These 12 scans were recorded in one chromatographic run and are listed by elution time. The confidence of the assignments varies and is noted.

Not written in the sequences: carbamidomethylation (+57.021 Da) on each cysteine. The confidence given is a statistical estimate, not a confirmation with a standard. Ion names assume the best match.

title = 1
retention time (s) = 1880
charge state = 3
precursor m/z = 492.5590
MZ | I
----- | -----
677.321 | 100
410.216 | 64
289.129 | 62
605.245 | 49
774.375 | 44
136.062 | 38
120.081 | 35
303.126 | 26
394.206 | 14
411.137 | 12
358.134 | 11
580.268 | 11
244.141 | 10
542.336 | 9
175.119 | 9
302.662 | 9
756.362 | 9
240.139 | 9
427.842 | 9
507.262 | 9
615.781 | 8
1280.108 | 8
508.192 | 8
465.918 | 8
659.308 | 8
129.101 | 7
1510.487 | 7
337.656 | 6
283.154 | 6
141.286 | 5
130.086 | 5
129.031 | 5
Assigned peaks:
y1	175.119
b2	244.141
b6-98(2+)	302.662
b5(2+)	303.126
b4-98	410.216
b3	411.137
b5-98	507.262
b4	508.192
y6	580.268
b5	605.245
y7-18	659.308
y7	677.321
y8-18	756.362
y8	774.375
Peptide candidates:
- RSS(ph)PPPPPSGSSSR (confidence 90%)
- RS(ph)SPPPPPSGSSSR (confidence 10%)
The site of the modification is ambiguous.

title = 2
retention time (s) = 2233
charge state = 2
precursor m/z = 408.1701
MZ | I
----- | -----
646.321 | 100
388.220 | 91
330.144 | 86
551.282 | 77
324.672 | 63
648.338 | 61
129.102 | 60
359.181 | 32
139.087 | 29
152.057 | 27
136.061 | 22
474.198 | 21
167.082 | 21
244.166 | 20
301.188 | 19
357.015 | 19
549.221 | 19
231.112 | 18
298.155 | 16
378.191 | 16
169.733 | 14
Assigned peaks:
y1-18	129.102
b2-98	167.082
y2	244.166
y3	301.188
y6(2+)	324.672
b3-98	330.144
precursor-98(2+)	359.181
y4	388.220
b5-98	474.198
y5	551.282
y6	648.338
Peptide candidates:
- S(ph)PYSGPK (confidence 99%)

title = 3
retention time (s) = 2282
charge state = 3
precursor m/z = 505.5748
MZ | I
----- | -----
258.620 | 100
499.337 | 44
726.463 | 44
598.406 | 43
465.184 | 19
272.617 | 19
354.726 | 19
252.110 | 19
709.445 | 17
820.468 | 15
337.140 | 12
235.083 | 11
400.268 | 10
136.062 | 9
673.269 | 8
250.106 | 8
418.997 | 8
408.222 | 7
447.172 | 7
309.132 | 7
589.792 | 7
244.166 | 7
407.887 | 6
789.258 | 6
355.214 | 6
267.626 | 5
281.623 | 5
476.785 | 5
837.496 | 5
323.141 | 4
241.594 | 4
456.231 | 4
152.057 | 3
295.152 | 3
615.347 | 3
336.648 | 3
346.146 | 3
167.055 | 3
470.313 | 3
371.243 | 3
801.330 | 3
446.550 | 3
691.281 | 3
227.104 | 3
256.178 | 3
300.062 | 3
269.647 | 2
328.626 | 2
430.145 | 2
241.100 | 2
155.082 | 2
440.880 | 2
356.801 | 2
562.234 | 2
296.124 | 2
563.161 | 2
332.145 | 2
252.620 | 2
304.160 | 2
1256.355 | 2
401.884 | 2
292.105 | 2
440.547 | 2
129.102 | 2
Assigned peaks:
y1-18	129.102
internal PE	227.104
b2-17	235.083
y2	244.166
b2	252.110
internal VR	256.178
b6-98(2+)	281.623
b3-17	292.105
b3	309.132
b7-98(2+)	346.146
y3	400.268
b5-98	465.184
y8(2+)	476.785
y4	499.337
b6-98	562.234
b5	563.161
y5	598.406
b7-98	691.281
y6-17	709.445
y6	726.463
b7	789.258
y7-18	837.496
Peptide candidates:
- NHGSS(ph)PEQVVRPK (confidence 55%)
- NHGS(ph)SPEQVVRPK (confidence 40%)
The site of the modification is ambiguous.

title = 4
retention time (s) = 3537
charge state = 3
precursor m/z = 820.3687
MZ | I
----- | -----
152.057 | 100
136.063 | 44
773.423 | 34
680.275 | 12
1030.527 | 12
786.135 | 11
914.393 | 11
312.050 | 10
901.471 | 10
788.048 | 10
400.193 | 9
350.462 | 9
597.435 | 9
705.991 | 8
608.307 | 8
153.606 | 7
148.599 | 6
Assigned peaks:
y11(2+)	608.307
b6	680.275
y7	773.423
y9	1030.527
Peptide candidates:
- RDS(ph)LGAYASQDANEQGQDLGKR (confidence 80%)

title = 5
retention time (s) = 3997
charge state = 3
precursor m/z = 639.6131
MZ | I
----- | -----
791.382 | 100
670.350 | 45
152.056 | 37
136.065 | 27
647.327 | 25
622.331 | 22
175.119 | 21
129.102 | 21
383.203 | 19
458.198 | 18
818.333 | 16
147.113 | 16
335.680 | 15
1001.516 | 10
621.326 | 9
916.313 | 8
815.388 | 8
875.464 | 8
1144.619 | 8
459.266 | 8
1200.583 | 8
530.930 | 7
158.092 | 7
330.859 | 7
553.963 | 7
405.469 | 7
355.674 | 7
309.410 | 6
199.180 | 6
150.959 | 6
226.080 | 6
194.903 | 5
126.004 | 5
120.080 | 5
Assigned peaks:
y1-17	158.092
y1	175.119
b9-98(2+)	458.198
y4	459.266
y6	647.327
y8	791.382
b8-98	818.333
b8	916.313
y10	1001.516
Peptide candidates:
- SGSS(ph)MKEEPLGSGMNAVR (confidence 35%)
- SGS(ph)SMKEEPLGSGMNAVR (confidence 30%)
- S(ph)GSSMKEEPLGSGMNAVR (confidence 25%)
The site of the modification is ambiguous.

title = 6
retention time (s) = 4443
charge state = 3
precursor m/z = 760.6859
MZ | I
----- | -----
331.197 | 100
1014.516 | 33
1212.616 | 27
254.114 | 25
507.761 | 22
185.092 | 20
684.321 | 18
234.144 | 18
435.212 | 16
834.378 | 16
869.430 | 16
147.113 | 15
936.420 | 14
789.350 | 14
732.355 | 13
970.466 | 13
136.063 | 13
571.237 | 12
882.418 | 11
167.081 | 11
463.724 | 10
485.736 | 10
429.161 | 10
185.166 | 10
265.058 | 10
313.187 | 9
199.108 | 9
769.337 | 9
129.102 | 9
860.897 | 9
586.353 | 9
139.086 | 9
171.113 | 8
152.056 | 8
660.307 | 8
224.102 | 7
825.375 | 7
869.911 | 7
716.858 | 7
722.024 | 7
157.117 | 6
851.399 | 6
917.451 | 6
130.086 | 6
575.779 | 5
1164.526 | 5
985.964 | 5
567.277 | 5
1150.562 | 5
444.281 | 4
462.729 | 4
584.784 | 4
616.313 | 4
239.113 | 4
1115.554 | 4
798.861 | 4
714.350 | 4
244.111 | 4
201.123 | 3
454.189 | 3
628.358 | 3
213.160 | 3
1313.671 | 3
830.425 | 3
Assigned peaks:
y1-18	129.102
y1-17	130.086
y1	147.113
b2-98	167.081
internal TP-28	171.113
internal PS	185.092
internal TP	199.108
y2	234.144
internal HT	239.113
b3-98	254.114
b2	265.058
y3-18	313.187
y3	331.197
internal PSED	429.161
b8-98(2+)	435.212
y4	444.281
b9-98(2+)	485.736
y10(2+)	507.761
internal PSEDAA	571.237
b11-98(2+)	584.784
y6	586.353
y14-18(2+)	716.858
b7-98	732.355
b15-98(2+)	798.861
y8	830.425
b16-98(2+)	834.378
b8-98	869.430
b17-98(2+)	869.911
y9	917.451
b9-98	970.466
y10	1014.516
y11	1115.554
y12	1212.616
y13	1313.671
Peptide candidates:
- S(ph)PSTTYLHTPTPSEDAAIPSK (confidence 85%)
- SPS(ph)TTYLHTPTPSEDAAIPSK (confidence 5%)
The site of the modification is ambiguous.

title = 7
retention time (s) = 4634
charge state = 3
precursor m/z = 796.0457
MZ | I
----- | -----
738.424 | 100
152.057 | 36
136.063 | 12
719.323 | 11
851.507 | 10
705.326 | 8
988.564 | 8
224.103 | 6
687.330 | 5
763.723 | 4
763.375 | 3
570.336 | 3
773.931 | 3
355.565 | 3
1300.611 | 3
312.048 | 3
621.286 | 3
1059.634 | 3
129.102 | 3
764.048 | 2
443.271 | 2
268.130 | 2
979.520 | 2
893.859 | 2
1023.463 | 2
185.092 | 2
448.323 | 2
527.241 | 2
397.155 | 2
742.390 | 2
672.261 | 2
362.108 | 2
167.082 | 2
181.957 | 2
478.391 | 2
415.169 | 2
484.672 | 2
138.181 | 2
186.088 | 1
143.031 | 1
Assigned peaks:
b2-98	167.082
b3-98	268.130
b4-98	415.169
y6	570.336
b6-98	672.261
b14-98(2+)	719.323
y8	738.424
precursor-98(3+)	763.375
y9	851.507
y10	988.564
Peptide candidates:
- S(ph)PTM(ox)EQAVQTASAHLPAPAAVGR (confidence 50%)
- SPTM(ox)EQAVQTAS(ph)AHLPAPAAVGR (confidence 15%)
- SPT(ph)M(ox)EQAVQTASAHLPAPAAVGR (confidence 15%)
- SPTM(ox)EQAVQT(ph)ASAHLPAPAAVGR (confidence 10%)
The site of the modification is ambiguous.

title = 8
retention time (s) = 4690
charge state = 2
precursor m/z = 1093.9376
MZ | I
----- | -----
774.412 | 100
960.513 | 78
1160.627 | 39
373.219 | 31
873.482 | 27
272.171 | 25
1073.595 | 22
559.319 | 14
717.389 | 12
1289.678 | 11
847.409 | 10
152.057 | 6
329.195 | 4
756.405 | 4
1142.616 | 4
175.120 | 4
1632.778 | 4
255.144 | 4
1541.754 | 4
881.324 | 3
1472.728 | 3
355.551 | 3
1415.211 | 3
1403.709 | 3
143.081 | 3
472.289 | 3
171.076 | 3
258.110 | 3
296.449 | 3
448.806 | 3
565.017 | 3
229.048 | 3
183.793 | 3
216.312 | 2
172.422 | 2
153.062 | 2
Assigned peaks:
b2-98	171.076
y1	175.120
y2-17	255.144
b3-98	258.110
y2	272.171
y3	373.219
y4	472.289
y5	559.319
y7	717.389
y8-18	756.405
y8	774.412
y9	873.482
y10	960.513
y11	1073.595
y12-18	1142.616
y12	1160.627
y13	1289.678
y14	1403.709
y15-98	1472.728
y16-98	1632.778
Peptide candidates:
- TS(ph)STCS(ph)NESLSVGGTSVTPR (confidence 45%)
- TSS(ph)TCS(ph)NESLSVGGTSVTPR (confidence 20%)
- T(ph)SSTCS(ph)NESLSVGGTSVTPR (confidence 5%)
- TSST(ph)CS(ph)NESLSVGGTSVTPR (confidence 5%)
The site of the modification is ambiguous.

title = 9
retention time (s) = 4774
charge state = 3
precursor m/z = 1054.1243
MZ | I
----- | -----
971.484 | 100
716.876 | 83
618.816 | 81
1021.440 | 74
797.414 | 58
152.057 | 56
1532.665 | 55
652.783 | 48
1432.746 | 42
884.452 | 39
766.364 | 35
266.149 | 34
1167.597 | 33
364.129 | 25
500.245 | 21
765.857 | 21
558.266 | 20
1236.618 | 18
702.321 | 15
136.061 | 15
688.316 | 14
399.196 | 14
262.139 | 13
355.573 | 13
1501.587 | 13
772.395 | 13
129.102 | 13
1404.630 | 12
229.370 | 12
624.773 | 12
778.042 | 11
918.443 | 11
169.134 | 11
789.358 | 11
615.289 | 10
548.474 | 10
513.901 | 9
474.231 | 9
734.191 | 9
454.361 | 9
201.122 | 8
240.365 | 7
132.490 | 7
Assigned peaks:
y1-18	129.102
b2	201.122
y2	262.139
y3	399.196
y4	500.245
b5	558.266
b6	615.289
y12-98(2+)	618.816
b13-98(2+)	652.783
b7	702.321
y14-98(2+)	716.876
y14(2+)	765.857
y14(2+)+i	766.364
b8	789.358
y7	797.414
y8	884.452
y9	971.484
b10-98	1021.440
y11	1167.597
y12-98	1236.618
y14-98	1432.746
b14	1501.587
b15-98	1532.665
Peptide candidates:
- SLGYHGSSYS(ph)PEGVEPVS(ph)PVSSPSLTHDK (confidence 90%)
- SLGYHGSS(ph)YSPEGVEPVS(ph)PVSSPSLTHDK (confidence 10%)
The site of the modification is ambiguous.

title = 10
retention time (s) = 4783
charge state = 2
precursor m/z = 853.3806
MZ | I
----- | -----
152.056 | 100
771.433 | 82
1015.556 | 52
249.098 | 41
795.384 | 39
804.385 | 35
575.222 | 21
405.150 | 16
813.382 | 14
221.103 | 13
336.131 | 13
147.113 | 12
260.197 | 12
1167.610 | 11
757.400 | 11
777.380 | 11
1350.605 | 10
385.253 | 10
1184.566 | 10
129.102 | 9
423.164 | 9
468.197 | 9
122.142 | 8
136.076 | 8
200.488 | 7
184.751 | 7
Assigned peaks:
a2	221.103
b2	249.098
b3	336.131
y3	385.253
b4-18	405.150
b4	423.164
y7	771.433
precursor-98(2+)	804.385
y9	1015.556
Peptide candidates:
- (pyro)-QHSSTS(ph)PFPTSTPLR (confidence 65%)
- (pyro)-QHSS(ph)TSPFPTSTPLR (confidence 20%)
- (pyro)-QHSST(ph)SPFPTSTPLR (confidence 10%)
The site of the modification is ambiguous.

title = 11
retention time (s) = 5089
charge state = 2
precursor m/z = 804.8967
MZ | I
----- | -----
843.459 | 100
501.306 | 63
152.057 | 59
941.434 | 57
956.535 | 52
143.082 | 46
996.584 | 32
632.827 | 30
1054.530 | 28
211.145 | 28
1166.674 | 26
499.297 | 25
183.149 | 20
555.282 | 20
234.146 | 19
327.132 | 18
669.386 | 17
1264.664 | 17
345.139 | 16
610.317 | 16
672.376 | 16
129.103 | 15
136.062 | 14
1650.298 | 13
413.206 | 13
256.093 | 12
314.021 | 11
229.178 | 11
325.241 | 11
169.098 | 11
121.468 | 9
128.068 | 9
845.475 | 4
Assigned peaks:
y1-18	129.103
b2	143.082
internal PA	169.098
internal PL-28	183.149
internal PL	211.145
y2	234.146
b4-18	327.132
b4	345.139
internal SDPL	413.206
y5	501.306
b6	555.282
y12(2+)	632.827
y7-98	669.386
y9-98	843.459
y9	941.434
y10-98	956.535
y10	1054.530
y12-98	1166.674
y12	1264.664
Peptide candidates:
- AASDPLLSSVS(ph)PAVSK (confidence 85%)

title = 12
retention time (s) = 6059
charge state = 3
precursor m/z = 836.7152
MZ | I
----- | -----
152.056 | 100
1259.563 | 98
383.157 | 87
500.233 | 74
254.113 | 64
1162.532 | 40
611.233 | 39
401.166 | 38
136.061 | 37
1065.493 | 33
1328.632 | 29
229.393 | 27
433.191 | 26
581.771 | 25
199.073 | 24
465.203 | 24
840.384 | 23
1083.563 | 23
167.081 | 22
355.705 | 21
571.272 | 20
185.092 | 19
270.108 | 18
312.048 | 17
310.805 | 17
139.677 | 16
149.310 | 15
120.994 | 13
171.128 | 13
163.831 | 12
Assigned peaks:
b2-18	167.081
b2	185.092
b3-18	254.113
b4-18	383.157
b4	401.166
b5	500.233
b6	571.272
y11(2+)	581.771
y10	1065.493
y11	1162.532
y13-98	1328.632
Peptide candidates:
- (ac)-AASEVAGVVANAPS(ph)PPESSSLCASK (confidence 90%)

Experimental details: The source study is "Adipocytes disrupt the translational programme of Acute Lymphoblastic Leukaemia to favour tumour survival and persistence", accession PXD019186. The sample under study is from Homo sapiens. Experimental condition: strain: Nalm-6; material: leukaemia cells isolated from co-culture; health: acute lymphoblastic leukaemia; medium: RPMI 1640 with 10% FBS; extract: phosphopeptides (TiO2 enrichment). The digesting enzyme was trypsin. MS used: Q Exactive.